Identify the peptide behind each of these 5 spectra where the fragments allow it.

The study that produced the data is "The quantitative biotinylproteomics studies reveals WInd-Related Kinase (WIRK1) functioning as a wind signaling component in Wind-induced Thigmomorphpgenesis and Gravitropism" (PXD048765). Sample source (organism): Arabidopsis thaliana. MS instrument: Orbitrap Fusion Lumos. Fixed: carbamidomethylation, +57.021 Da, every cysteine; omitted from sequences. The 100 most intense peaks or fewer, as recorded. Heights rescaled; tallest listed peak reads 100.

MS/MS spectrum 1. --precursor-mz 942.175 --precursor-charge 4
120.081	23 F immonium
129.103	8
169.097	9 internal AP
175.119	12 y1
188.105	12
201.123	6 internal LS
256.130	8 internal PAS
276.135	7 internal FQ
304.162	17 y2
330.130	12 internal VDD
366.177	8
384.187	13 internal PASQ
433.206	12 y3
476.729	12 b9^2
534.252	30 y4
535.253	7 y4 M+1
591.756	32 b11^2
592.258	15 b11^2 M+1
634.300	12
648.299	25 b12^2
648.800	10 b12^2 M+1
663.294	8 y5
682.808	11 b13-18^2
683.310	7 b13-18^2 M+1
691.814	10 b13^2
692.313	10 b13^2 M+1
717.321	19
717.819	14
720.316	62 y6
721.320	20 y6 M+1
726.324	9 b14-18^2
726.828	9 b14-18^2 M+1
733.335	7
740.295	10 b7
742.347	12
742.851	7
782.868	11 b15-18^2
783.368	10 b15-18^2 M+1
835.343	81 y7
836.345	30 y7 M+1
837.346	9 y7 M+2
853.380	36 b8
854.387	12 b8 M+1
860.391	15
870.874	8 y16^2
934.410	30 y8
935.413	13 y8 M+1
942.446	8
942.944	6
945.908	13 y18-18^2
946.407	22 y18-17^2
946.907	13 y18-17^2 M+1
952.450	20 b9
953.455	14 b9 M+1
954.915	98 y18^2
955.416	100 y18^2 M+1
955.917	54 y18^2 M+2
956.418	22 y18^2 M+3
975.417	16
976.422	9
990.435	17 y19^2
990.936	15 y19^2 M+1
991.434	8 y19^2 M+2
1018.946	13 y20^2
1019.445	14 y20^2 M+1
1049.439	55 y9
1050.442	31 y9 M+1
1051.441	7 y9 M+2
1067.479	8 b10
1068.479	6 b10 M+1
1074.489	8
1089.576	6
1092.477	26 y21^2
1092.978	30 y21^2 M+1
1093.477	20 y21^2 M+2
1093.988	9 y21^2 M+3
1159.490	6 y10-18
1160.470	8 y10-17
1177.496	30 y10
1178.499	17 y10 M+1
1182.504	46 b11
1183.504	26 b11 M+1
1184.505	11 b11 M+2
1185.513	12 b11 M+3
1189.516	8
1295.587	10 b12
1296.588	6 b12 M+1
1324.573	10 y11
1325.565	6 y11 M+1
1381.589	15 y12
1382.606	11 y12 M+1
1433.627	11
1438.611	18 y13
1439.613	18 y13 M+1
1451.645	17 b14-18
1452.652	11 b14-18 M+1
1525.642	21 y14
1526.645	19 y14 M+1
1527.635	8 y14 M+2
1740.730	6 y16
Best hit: KASS[Phospho]ATNIVDDLSSIFGAPASQSGGFQDVDGETEER
Probability correct: 45%
Other contenders: KAS[Phospho]SATNIVDDLSSIFGAPASQSGGFQDVDGETEER 45%; KASSAT[Phospho]NIVDDLSSIFGAPASQSGGFQDVDGETEER 10%

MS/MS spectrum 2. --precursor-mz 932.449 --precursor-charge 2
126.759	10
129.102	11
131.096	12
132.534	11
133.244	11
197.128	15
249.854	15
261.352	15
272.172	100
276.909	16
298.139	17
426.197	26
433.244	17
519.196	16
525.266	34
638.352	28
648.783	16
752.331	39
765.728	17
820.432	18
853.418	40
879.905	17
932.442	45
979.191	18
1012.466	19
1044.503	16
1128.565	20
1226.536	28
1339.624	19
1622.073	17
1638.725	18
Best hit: no reliable match

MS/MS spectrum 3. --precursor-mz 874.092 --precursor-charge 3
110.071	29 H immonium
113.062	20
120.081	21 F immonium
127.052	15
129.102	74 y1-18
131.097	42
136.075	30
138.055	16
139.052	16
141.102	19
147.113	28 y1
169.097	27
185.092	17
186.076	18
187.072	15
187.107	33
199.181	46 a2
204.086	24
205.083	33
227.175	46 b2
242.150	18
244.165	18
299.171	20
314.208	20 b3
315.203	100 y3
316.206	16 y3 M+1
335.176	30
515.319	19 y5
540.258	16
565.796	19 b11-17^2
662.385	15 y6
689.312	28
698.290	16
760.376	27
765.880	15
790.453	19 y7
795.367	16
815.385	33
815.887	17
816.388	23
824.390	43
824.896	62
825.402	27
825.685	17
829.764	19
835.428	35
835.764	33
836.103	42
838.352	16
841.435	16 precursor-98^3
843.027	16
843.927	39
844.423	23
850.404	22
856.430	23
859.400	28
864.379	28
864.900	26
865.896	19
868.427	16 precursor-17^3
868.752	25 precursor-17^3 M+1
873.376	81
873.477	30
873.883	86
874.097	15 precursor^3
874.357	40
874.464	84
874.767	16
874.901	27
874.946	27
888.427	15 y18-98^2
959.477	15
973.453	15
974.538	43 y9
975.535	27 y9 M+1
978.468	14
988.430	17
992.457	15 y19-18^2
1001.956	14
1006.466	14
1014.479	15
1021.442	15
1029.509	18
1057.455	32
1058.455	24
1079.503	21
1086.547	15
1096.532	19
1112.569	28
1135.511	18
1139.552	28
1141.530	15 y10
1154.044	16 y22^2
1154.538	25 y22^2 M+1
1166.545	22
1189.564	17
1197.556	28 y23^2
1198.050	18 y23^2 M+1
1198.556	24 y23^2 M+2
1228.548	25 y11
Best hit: ILSPAHKPESSSGTSS[Phospho]PSQFSLPAK
Probability correct: 90%
Other contenders: ILSPAHKPESSSGTS[Phospho]SPSQFSLPAK 5%

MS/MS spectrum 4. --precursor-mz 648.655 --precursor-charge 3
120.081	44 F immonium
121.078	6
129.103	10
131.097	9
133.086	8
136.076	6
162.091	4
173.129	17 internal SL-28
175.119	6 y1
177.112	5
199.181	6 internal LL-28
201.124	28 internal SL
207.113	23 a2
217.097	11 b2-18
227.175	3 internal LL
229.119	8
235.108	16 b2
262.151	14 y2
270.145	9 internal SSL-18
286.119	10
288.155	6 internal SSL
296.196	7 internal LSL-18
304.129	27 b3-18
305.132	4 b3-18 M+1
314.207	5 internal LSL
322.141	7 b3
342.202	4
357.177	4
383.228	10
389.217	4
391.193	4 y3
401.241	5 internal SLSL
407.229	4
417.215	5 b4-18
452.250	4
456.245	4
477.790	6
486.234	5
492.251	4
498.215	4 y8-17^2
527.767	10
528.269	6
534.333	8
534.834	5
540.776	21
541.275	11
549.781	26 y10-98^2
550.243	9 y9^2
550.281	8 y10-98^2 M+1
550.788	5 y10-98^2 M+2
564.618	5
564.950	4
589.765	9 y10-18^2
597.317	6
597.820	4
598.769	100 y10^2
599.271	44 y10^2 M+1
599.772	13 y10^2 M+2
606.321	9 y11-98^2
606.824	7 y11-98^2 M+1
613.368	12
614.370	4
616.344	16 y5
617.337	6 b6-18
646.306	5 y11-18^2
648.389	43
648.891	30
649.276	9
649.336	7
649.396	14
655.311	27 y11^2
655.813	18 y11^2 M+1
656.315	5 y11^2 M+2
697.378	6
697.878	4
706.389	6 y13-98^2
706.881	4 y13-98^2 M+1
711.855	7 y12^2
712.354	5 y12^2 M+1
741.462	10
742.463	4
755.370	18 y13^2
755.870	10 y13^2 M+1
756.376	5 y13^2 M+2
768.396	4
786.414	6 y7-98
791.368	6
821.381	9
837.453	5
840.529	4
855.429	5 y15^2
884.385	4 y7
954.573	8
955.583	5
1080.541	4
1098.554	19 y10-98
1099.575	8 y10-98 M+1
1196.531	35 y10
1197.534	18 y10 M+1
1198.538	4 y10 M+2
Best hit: FSSLSLLPSQTS[Phospho]PKESR
Probability correct: 98%
Other contenders: none close

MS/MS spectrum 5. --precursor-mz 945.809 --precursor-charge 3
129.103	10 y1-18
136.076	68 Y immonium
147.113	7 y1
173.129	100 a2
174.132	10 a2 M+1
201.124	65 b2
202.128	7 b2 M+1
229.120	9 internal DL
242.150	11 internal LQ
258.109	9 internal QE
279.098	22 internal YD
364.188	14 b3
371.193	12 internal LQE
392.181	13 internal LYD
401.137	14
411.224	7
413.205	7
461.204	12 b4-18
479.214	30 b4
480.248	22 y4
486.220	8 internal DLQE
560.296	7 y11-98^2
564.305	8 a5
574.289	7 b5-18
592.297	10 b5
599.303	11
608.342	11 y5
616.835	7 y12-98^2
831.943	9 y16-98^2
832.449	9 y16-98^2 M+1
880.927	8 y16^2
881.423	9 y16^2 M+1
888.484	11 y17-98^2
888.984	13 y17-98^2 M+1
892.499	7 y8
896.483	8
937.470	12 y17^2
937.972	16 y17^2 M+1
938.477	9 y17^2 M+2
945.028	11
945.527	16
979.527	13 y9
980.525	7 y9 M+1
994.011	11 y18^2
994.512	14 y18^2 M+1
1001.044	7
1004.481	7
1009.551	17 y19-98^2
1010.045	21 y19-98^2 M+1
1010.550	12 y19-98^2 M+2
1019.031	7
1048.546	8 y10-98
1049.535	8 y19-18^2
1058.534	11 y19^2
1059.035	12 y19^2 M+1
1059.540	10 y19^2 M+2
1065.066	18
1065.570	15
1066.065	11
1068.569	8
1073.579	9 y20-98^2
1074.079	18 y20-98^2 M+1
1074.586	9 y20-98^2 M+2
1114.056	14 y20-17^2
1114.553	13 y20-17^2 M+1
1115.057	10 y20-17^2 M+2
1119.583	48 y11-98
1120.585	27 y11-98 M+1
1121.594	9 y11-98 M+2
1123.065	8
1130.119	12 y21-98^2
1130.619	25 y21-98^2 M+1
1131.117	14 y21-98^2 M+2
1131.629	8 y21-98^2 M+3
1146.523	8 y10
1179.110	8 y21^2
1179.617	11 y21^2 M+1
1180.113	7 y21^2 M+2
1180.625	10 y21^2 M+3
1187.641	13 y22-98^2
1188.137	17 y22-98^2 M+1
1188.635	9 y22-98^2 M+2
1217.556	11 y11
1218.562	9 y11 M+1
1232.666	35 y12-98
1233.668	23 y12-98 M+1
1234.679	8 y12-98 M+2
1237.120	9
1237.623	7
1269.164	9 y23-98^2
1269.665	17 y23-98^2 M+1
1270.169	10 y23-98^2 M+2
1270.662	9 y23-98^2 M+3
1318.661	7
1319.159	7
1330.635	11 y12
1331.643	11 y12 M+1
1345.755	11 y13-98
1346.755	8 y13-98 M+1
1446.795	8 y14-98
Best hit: SLYDLQELLDTTIIAS[Phospho]SGNLKGFEK
Probability correct: 95%
Other contenders: none close